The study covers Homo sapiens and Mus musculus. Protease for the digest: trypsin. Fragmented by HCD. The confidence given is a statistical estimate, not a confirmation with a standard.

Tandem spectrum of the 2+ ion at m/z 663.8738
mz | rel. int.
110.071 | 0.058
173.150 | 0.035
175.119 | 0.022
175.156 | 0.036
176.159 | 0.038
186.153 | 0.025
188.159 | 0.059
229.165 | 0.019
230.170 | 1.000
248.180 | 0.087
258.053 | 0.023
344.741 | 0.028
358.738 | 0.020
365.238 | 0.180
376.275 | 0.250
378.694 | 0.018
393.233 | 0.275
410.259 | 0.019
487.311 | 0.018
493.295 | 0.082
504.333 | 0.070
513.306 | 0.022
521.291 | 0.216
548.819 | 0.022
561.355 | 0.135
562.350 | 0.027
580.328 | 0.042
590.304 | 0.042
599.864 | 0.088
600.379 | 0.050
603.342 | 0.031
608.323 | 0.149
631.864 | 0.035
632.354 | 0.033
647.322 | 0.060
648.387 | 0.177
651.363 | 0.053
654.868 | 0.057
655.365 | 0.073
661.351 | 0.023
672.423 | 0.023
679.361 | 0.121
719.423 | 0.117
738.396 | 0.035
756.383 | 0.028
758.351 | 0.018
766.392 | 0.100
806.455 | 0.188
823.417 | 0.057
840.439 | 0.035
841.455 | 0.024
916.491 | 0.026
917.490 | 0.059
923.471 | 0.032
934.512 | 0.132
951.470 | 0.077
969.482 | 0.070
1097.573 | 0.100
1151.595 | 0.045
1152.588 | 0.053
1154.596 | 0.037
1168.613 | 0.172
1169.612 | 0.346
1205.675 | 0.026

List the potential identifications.
(tmt)-YQSASGQK(tmt), probability 0.99

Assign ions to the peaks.
230.170	tag ion
365.238	a1+
376.275	y1+
393.233	b1+
487.311	y2-NH3+
493.295	a2+
504.333	y2+
521.291	b2+
561.355	y3+
580.328	a3+
608.323	b3+
648.387	y4+
651.363	a4+
654.868	precursor-H2O++
655.365	precursor-NH3++
661.351	b4-H2O+
679.361	b4+
719.423	y5+
738.396	a5+
766.392	b5+
806.455	y6+
823.417	b6+
917.490	y7-NH3+
923.471	a7+
934.512	y7+
951.470	b7+

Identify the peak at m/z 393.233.
The peak at m/z 393.233 is the ion b1+, which here means the first residue (Y), charge 1+.

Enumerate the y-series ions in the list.
y1, y2, y3, y4, y5, y6 and y7.